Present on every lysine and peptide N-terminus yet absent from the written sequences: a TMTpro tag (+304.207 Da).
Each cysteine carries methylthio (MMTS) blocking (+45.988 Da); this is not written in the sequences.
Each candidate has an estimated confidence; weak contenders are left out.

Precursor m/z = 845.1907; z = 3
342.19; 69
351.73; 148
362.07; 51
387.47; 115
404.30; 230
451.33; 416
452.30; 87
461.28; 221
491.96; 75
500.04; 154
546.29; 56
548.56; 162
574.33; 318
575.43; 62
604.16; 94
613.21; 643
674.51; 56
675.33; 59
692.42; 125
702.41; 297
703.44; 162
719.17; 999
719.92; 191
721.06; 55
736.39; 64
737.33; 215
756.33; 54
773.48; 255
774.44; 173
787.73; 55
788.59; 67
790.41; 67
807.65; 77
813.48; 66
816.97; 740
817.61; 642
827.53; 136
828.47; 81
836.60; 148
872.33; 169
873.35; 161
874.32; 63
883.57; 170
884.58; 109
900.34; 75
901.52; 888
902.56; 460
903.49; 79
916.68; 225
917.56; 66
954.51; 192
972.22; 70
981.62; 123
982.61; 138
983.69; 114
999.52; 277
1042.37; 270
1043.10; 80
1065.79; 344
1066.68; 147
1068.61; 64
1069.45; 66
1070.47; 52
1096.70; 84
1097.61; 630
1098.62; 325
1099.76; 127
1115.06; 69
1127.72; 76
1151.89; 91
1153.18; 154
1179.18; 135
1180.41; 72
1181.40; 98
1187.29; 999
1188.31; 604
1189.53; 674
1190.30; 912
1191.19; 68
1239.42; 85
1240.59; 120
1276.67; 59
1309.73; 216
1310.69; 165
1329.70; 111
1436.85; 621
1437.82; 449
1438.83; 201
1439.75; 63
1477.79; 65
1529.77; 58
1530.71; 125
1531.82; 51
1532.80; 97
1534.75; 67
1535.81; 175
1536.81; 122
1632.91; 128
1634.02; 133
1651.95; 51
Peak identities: 351.73 is b4(2+) | 404.30 is b1 | 451.33 is y1 | 452.30 is y1+i | 461.28 is b2 | 491.96 is y3(2+) | 500.04 is b7(2+) | 546.29 is a3 | 548.56 is y4(2+) | 574.33 is b3 | 575.43 is b3+i | 613.21 is y5(2+) | 674.51 is a4 | 702.41 is b4 | 703.44 is b4+i | 719.17 is y7(2+) | 719.92 is b11(2+) | 756.33 is b5-NH3 | 773.48 is b5 | 816.97 is y9(2+) | 883.57 is y2 | 884.58 is y2+i | 901.52 is b6 | 902.56 is b6+i | 916.68 is y11(2+) | 982.61 is y3 | 1042.37 is b14(2+) | 1065.79 is y14(2+) | 1097.61 is b8 | 1098.62 is b8+i | 1309.73 is b10 | 1310.69 is b10+i | 1436.85 is y7 | 1437.82 is y7+i | 1535.81 is y8 | 1536.81 is y8+i | 1632.91 is y9 or b13-H2O
Top hit: VGLQAQPVPDEIVKK
Probability: 99%
Lower-ranked matches: n/a
Elemental formula: C97[13C]21H200N22[15N]6O31
Theoretical neutral mass: 2532.5461 Da
Error: +1.6 ppm
Intensity explained: 53%
Cleavages seen: 13 of 14
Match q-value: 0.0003
Protein's organism: Homo sapiens
Measured neutral mass: 2532.550 Da
Order taken from the database: P9-D10

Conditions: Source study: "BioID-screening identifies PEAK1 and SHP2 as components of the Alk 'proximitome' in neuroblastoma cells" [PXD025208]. The sample under study is from Homo sapiens. Sample details: strain: neuroblastoma cell line expressing inducible ALK-BirA*; material: cells; extract: streptavidin pull-down of biotinylated proteins. The protein sample was treated with trypsin for digestion. Tandem mass spectra were obtained on Orbitrap Fusion Lumos by means of CID fragmentation. Expect fragment mass errors of up to 0.5 m/z.